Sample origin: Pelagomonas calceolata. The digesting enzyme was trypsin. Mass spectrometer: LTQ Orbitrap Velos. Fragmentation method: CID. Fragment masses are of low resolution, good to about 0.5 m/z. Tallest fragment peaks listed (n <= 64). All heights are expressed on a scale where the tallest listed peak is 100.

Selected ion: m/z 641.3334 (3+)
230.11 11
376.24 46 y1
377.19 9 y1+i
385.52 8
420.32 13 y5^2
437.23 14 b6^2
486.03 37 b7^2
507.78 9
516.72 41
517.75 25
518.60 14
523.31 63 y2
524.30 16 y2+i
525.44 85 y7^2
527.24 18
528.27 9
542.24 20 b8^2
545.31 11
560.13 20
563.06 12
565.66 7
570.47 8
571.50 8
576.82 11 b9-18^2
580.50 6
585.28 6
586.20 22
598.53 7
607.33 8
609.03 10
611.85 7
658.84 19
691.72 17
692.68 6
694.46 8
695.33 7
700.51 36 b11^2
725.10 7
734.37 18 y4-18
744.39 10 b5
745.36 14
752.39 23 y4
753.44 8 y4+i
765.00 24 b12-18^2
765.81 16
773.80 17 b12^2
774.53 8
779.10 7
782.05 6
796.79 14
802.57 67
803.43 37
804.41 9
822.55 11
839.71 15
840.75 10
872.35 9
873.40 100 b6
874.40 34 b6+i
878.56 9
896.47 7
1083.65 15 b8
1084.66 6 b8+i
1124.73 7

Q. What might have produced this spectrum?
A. [TMT6plex]-VEGDNEPLSNDFK[TMT6plex]
Chance of being right: 99%

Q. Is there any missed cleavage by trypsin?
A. No.

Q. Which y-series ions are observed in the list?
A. y1, y2, y4, y5 and y7.